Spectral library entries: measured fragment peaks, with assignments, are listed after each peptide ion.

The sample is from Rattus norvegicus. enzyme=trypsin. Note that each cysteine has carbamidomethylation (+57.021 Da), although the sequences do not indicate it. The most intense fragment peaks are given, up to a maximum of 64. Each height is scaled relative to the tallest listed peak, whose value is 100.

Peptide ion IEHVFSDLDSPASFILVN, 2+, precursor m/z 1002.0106
103.0546 <7>
105.0662 <7>
110.0715 <40> "imm. H"
120.0809 <100> "imm. F"
129.1022 <13>
130.0862 <6>
133.0429 <6>
133.0608 <34> "y1+"
133.0857 <8>
136.0757 <12>
138.0549 <12>
141.0546 <8>
141.1022 <18> "internal PA-CO"
147.1125 <7>
157.0969 <7> "internal SP-CO"
167.0813 <8> "internal SP-H2O"
169.0970 <21> "internal PA"
173.1283 <6>
175.1189 <6>
185.0812 <7>
185.0920 <14> "internal SP"
185.1648 <30> "internal LV-CO"
199.1804 <6> "internal IL-CO"
201.1235 <10> "internal DL-CO"
207.1126 <9> "internal FS-CO"
209.1394 <10> "internal HV-CO"
213.1596 <23> "internal LV"
215.1025 <7> "y2-NH3+"
216.0976 <8>
227.1752 <11> "internal IL"
229.1181 <7> "internal DL"
232.1289 <20> "y2+"
233.1646 <7> "internal FI-CO"
235.1073 <13> "internal FS"
237.1340 <7> "internal HV"
238.1183 <59> "internal SPA-H2O"
244.1656 <10>
256.1290 <24> "internal SPA"
261.1596 <9> "internal FI"
267.1083 <9> "internal EH"
284.1238 <18>
325.1503 <7>
343.1608 <6> "internal SPAS"
366.1763 <6> "internal EHV"
380.1925 <44> "b3+"
394.1722 <6>
403.1969 <8> "internal PASF"
451.2659 <6> "a4+"
479.2604 <24> "b4+"
527.2470 <8>
548.3199 <23>
626.3286 <15> "b5+"
639.3136 <7>
681.8182 <6>
690.8218 <10> "b13-H2O++"
699.8297 <6> "b13++"
752.3928 <11>
828.3889 <17> "b7+"
865.4774 <9>
941.4696 <12> "b8+"
1056.4985 <20> "b9+"
1125.5195 <17> "b10-H2O+"
1143.5302 <38> "b10+"
1380.6437 <12> "b13-H2O+"
Conf.: very high, 99%